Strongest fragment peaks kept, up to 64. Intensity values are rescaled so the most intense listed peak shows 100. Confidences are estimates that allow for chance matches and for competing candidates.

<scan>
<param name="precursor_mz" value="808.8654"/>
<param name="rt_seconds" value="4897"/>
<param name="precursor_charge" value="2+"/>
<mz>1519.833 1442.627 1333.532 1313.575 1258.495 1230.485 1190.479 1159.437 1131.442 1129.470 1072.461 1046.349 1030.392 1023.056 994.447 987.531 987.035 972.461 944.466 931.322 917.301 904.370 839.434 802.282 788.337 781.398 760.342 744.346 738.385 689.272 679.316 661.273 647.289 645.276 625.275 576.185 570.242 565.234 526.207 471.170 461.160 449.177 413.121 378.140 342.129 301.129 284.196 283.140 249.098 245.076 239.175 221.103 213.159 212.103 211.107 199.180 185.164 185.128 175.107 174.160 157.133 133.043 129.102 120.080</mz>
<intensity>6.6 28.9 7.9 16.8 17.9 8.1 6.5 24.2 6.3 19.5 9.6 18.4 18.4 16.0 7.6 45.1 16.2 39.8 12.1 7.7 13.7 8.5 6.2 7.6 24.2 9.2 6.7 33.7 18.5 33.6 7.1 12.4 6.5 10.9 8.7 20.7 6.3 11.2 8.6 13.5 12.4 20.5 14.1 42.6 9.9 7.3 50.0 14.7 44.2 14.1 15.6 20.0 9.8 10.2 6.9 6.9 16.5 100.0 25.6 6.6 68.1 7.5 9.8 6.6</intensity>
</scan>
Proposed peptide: ALVLDC(+57.02)HYPEDEVG [0.65]
Precursor neutral mass: 1615.716 Da
Interpreted peaks:
175.11	y2 +VG
645.28	y6
1333.53	y11
185.13	b2 +AL
284.20	b3 +V
972.46	b8
1313.58	b11 +PED
1442.63	b12 +E
157.13	a2
944.47	a8
342.13	internal PED
413.12	internal DC(+57.02)H
461.16	internal C(+57.02)HY
471.17	internal PEDE
526.21	internal LDC(+57.02)H
570.24	internal PEDEV
576.19	internal DC(+57.02)HY
133.04	immonium C(cam)

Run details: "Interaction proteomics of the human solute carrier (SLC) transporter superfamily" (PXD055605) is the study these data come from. Biological source: Homo sapiens. Sample details: strain: HEK 293 Jump In T-REx; material: cells; genotype: overexpression of strep-HA-tagged SLC15A3; treatment: doxycycline induction; dose: 1 µg/mL doxycycline; time: 24 h induction; medium: high-glucose DMEM with 10% FBS; extract: StrepTactin affinity purification. Enzymatic digestion was performed using trypsin. Peptides were fragmented with HCD and the spectra were recorded on Q Exactive.